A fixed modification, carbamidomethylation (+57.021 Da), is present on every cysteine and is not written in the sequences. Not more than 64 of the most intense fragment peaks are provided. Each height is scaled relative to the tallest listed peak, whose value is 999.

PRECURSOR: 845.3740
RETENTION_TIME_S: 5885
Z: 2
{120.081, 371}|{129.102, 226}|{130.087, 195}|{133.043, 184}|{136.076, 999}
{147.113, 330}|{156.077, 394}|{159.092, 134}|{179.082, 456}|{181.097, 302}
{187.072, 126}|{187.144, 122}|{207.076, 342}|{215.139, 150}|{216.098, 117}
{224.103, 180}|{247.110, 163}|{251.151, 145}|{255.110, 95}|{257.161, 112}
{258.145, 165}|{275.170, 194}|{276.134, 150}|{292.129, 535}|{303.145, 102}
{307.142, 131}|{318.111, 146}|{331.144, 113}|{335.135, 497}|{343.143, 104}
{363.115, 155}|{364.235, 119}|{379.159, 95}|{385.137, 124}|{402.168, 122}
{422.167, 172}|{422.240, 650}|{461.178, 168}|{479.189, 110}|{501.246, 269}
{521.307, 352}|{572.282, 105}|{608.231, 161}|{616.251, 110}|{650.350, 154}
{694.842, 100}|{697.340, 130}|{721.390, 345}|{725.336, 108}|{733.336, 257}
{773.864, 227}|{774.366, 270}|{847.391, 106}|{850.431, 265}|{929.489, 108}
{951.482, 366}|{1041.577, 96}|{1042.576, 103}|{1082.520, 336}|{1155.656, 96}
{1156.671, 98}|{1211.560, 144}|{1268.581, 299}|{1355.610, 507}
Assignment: (+43.01)-YQSGEMTEAEVFQK
Probability: 0.85
Other contenders: another sequence or form, 0.15
Modified residues: carbamylation on the N-terminus
Formula: C72H108N18O27S
Calculated mass: 1688.7352 Da
Error: -1.0 ppm
Explained intensity: 63%
Cleavages seen: 13 of 13
Neutral mass: 1688.733 Da
Order not shown by the fragments: none
Fragment ions: 120.081 immonium F | 129.102 y1-H2O | 130.087 y1-NH3 | 136.076 immonium Y | 147.113 y1 | 179.082 a1 | 187.072 internal GE | 207.076 b1 | 216.098 internal QS | 257.161 y2-H2O | 258.145 y2-NH3 | 275.170 y2 | 276.134 internal FQ | 307.142 a2 | 318.111 b2-NH3 | 335.135 b2 | 422.167 b3 | 422.240 y3 | 461.178 b4-H2O | 479.189 b4 | 521.307 y4 | 608.231 b5 | 650.350 y5 | 721.390 y6 | 733.336 y13-H2O++ | 850.431 y7 | 951.482 y8 | 1082.520 y9 | 1211.560 y10 | 1268.581 y11 | 1355.610 y12

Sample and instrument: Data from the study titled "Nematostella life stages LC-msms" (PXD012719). The sample comes from Nematostella vectensis. Enzyme: trypsin. Note that the data were acquired on Q Exactive with HCD fragmentation.